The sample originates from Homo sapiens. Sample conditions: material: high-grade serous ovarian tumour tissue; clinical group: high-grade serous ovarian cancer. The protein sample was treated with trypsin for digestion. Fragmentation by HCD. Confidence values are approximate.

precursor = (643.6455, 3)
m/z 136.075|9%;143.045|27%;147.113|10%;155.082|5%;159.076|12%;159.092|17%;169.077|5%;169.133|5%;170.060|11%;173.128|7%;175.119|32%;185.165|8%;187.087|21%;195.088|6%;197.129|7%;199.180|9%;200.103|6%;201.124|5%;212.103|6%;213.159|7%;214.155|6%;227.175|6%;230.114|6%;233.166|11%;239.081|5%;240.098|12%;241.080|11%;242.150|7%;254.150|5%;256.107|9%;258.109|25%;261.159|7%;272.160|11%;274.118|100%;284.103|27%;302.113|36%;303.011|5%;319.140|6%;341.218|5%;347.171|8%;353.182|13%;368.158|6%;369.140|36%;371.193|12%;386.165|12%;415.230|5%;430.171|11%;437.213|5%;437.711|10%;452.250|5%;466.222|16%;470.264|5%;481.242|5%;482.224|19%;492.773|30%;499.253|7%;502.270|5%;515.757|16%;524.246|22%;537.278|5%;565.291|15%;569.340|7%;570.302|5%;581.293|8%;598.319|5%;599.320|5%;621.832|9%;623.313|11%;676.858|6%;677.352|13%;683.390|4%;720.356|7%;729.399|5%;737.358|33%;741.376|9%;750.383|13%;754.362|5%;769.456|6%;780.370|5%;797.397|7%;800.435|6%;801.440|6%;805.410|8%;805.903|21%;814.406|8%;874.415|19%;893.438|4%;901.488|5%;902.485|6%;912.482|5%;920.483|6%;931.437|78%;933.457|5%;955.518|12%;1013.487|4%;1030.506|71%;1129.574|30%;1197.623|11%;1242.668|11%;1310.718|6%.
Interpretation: DWQEQLVVGHNVSFDR, 99%
Mods: none | Calculated mass: 1927.9177 Da | Precursor error: -1.6 ppm | Explained intensity: 62% | Bond coverage: 12 of 15 | Neutral mass: 1927.915 Da | Order not fixed by the main ion series: D1-W2, E4-Q5, F14-D15
Ion assignments: a2 at 274.118 | y8 at 931.437 | y9 at 1030.506 | b2 at 302.113 | y6 at 737.358 | y1 at 175.119 | y10 at 1129.574 | b2-H2O at 284.103 | QE internal at 258.109 | y4 at 524.246 | y14-NH3++ at 805.903 | y7 at 874.415 | immonium W at 159.092 | y8++ at 466.222 | y9++ at 515.757 | y10++ at 565.291 | y13++ at 750.383 | y12-NH3++ at 677.352 | EQL-H2O internal at 353.182 | QE-H2O internal at 240.098 | EQL internal at 371.193 | QEQ internal at 386.165 | y11 at 1242.668 | y5 at 623.313 | b3 at 430.171 | y7++ at 437.711 | y11++ at 621.832 | y13-H2O++ at 741.376 | y14-H2O++ at 805.410 | y14++ at 814.406 | LV-CO internal at 185.165 | LV internal at 213.159 | QL internal at 242.150 | QEQL internal at 499.253 | QE-CO internal at 230.114 | y12-H2O++ at 676.858 | GH internal at 195.088 | QL-CO internal at 214.155 | QEQ-H2O internal at 368.158 | y3 at 437.213 | QLV internal at 341.218 | y9-NH3 at 1013.487